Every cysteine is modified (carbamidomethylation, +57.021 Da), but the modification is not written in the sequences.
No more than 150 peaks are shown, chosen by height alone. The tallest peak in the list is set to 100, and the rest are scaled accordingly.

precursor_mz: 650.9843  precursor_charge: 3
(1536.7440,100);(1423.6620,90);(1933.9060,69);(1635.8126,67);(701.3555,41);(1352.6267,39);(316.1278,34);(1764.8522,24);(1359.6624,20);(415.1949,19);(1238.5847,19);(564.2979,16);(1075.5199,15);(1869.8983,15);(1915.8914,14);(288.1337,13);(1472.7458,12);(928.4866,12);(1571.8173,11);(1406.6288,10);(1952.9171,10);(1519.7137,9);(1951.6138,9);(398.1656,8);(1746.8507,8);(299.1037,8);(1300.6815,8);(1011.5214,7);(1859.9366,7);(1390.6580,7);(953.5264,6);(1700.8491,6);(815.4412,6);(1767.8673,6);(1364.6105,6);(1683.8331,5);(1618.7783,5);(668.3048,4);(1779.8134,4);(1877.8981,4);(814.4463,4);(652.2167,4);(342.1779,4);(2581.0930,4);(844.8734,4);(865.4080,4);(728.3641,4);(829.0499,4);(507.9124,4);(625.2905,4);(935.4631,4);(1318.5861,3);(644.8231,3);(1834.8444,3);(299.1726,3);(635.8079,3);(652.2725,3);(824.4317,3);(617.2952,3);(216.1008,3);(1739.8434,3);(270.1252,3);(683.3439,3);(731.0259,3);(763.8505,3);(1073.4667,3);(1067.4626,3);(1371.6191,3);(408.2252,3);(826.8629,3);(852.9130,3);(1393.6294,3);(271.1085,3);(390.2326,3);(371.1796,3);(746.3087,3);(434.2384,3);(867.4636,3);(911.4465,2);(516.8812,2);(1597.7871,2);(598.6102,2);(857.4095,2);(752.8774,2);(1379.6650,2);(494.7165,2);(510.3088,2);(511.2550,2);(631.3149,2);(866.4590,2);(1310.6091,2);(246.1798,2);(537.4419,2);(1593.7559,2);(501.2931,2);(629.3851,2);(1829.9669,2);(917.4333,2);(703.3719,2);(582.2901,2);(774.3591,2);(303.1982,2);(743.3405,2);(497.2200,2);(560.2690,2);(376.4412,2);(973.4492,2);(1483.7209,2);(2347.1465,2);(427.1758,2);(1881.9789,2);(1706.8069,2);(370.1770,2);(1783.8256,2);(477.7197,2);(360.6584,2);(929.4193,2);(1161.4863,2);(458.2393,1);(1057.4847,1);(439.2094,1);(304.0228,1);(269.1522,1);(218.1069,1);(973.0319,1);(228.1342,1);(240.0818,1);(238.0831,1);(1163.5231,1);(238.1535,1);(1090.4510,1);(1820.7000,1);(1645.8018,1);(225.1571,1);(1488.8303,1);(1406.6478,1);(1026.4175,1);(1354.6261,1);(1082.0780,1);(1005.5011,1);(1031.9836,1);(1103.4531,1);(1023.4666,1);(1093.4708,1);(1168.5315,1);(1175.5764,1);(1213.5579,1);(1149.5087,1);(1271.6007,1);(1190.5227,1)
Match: WEVIANYM[+15.9949]NIHSSSGVK
Reliability: confident, 99%
Next best: n/a
Modified residues: oxidation on M8 | Elemental formula: C86H131N23O27S | Share of listed intensity explained: 61% | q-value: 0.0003 | Protein's organism: Mus musculus | Measured neutral mass: 1949.931 Da
Ion assignments: 228.1342 -> internal-NI; 246.1798 -> y2; 288.1337 -> a2; 299.1726 -> internal-IAN; 303.1982 -> y3; 316.1278 -> b2; 342.1779 -> y7-18(2+); 390.2326 -> y4; 415.1949 -> b3; 564.2979 -> y6; 668.3048 -> y12-17(2+); 683.3439 -> y7-18; 701.3555 -> y7; 814.4463 -> y8; 844.8734 -> b15-17(2+); 911.4465 -> y9-17; 928.4866 -> y9; 1011.5214 -> y10-64; 1023.4666 -> b8; 1075.5199 -> y10; 1238.5847 -> y11; 1352.6267 -> y12; 1359.6624 -> y13-64; 1406.6288 -> y13-17; 1423.6620 -> y13; 1472.7458 -> y14-64; 1519.7137 -> y14-17; 1536.7440 -> y14; 1571.8173 -> y15-64; 1618.7783 -> y15-17; 1635.8126 -> y15; 1700.8491 -> y16-64; 1746.8507 -> y16-18; 1764.8522 -> y16

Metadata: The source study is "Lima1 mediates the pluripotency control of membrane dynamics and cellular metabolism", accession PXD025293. The sample material stems from Mus musculus. Digest: trypsin. These spectra were measured on timsTOF Pro. Charge deconvolution was applied to those fragments whose charge was readable.